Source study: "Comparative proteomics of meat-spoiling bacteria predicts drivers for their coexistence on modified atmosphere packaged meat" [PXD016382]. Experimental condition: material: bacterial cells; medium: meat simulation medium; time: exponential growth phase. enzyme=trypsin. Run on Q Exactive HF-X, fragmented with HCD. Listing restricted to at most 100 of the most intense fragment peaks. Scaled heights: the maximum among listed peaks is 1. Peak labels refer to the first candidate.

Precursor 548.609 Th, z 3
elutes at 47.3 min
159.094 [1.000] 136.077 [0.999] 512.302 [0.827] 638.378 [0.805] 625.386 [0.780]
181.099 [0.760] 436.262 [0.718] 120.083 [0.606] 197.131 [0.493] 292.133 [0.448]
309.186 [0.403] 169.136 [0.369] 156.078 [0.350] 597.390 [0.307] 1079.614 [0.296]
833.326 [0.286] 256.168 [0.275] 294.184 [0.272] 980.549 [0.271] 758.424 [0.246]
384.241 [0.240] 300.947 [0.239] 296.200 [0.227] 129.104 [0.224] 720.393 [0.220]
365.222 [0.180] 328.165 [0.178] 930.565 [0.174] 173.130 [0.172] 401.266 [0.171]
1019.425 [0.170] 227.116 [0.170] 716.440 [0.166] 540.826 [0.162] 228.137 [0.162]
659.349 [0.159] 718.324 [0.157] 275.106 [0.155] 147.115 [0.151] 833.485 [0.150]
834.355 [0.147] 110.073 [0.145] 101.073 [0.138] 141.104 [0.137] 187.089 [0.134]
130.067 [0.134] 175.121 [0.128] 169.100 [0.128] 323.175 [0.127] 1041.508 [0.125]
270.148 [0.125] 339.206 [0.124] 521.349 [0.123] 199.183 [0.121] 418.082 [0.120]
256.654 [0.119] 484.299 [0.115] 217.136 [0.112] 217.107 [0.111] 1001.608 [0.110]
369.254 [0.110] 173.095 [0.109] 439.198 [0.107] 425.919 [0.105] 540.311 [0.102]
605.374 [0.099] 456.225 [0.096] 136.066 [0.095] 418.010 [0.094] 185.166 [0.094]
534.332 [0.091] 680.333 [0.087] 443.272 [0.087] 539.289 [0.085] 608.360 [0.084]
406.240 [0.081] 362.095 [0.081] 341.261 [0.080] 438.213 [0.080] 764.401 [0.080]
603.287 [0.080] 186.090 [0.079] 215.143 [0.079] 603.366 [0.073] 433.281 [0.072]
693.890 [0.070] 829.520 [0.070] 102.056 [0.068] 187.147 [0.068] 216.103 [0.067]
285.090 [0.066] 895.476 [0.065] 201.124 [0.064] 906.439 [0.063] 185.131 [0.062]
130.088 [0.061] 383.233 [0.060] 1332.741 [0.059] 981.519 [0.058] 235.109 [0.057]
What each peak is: y1 +H (156.078); y2 +A (227.116); y3 +T (328.165); y4 +Q (456.225); y5 +F (603.287); y6 +D (718.324); y8 +WD (1019.425); b3 +RVQ (384.241); b4 +Q (512.302); b4++ (256.654); b5 +L (625.386); b6++ +W (406.240); b8 +DD (1041.508); y4-H2O (438.213); y4-NH3 (439.198); b5-NH3 (608.360); a5 (597.390); immonium Q (101.073); immonium H (110.073); immonium F (120.083); immonium W (159.094)
Peptide: RVQQLWDDFQTAH
Assignment confidence: very strong, 99%
PTMs: none
Formula: C73H106N22O22
Theoretical neutral mass: 1642.7852 Da
Precursor neutral mass: 1642.805 Da
Cleavage: one end was not made by the enzyme